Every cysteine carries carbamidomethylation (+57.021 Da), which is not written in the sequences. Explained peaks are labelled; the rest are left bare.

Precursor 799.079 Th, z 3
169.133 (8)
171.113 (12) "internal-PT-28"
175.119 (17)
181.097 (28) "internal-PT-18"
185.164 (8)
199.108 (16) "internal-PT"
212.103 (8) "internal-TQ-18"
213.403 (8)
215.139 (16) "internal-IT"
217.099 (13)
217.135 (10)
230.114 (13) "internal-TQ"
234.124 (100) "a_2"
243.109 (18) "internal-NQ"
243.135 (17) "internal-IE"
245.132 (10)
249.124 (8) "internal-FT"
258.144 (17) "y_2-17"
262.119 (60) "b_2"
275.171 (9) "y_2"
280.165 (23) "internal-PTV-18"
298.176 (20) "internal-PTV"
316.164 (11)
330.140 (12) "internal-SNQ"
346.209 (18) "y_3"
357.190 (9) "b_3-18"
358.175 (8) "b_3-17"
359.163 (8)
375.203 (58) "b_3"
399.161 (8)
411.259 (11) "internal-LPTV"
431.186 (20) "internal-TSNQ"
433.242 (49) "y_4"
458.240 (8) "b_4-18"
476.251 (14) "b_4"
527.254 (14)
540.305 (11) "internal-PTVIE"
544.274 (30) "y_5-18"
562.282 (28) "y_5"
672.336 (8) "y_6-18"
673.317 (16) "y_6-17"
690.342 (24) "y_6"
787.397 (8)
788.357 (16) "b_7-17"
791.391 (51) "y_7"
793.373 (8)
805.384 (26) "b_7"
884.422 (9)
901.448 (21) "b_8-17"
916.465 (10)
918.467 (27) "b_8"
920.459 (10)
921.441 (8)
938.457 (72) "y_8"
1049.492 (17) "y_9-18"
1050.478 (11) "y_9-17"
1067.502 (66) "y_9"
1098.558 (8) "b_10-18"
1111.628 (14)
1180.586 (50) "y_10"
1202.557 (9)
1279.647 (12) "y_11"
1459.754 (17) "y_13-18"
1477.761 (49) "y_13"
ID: NFITSNQLPTVIEFTQESAQK
Confidence in the match: high
Also possible: nothing close
Formula: C106H167N27O36 | Calculated monoisotopic mass: 2394.2067 Da | Intensity explained: 86% | Bonds covered: 15 of 20 | Source protein: Protein disulfide-isomerase (DPMN_032325, A0A9D4M3R1) | Protein positions: 224-244 | Protein's organism: Dreissena polymorpha | Measured neutral mass: 2394.215 Da

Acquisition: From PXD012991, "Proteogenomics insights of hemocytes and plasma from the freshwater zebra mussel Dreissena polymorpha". Sample species: Dreissena polymorpha. Peptides were generated by digestion with trypsin. The measurements were made on Q Exactive.